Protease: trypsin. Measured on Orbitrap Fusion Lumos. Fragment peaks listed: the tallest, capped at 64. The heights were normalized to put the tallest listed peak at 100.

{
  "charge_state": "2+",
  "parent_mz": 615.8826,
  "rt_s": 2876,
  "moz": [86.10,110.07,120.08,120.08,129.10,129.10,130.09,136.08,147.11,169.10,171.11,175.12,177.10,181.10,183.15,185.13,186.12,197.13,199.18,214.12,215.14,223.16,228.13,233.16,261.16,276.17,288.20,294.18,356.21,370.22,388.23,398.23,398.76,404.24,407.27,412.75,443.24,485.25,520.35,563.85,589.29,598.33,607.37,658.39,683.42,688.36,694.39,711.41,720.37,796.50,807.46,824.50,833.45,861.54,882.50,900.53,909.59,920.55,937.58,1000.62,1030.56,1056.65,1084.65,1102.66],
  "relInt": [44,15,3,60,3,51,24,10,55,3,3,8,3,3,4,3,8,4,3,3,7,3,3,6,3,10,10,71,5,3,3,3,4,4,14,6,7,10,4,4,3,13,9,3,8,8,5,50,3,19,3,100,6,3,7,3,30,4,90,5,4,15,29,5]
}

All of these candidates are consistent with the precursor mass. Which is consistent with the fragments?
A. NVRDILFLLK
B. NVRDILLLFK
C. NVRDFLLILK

Answer: B

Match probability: 0.99
Interpreted peaks:
86.10	L/I immonium
120.08	F immonium
129.10	y1-H2O
130.09	y1-NH3
147.11	y1
186.12	a2
214.12	b2
233.16	internal LF-CO
261.16	internal LF
276.17	y2-H2O
294.18	y2
356.21	b6++
370.22	b3
404.24	b7-NH3++
407.27	y3
412.75	b7++
485.25	b4
520.35	y4
598.33	b5
607.37	p-NH3++
683.42	a6
694.39	b6-NH3
711.41	b6
796.50	a7
824.50	b7
861.54	y7
909.59	a8
920.55	b8-NH3
937.58	b8
1000.62	y8-NH3
1056.65	a9
1084.65	b9